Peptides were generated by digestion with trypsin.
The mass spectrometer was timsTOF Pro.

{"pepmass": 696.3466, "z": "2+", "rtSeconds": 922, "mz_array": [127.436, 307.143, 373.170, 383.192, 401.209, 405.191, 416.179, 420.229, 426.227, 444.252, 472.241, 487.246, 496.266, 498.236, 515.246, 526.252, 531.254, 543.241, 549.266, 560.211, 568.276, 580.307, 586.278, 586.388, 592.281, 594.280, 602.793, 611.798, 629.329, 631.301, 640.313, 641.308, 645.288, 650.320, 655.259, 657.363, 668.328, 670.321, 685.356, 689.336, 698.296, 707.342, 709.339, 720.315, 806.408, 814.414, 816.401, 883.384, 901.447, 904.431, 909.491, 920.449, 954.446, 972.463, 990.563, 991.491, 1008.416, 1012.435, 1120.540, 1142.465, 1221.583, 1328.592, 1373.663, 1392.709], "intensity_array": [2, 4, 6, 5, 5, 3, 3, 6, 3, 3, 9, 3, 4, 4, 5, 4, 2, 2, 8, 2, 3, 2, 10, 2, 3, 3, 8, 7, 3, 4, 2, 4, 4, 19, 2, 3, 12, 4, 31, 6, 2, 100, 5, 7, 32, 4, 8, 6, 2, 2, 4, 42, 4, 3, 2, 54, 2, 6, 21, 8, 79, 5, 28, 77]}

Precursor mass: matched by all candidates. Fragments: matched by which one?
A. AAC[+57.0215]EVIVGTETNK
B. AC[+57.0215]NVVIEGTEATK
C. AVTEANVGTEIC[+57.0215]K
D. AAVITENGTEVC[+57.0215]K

C (AVTEANVGTEIC[+57.0215]K). Count of matched b and y ions: 1 for A, 0 for B, 15 for C and 1 for D.

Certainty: 99%
Annotation:
707.342	y6+
1221.583	y11+
991.491	y9+
920.449	y8+
806.408	y7+
685.356	b7+
1120.540	y10+
650.320	y5+
668.328	b7-NH3+
586.278	b6+
472.241	b5+
549.266	y4+
689.336	y6-H2O+
420.229	y3+
401.209	b4+
383.192	b4-H2O+
954.446	b10-H2O+
307.143	y2+
972.463	b10+
416.179	int TEAN
657.363	a7+
568.276	b6-H2O+
487.246	y9-H2O++
531.254	y4-H2O+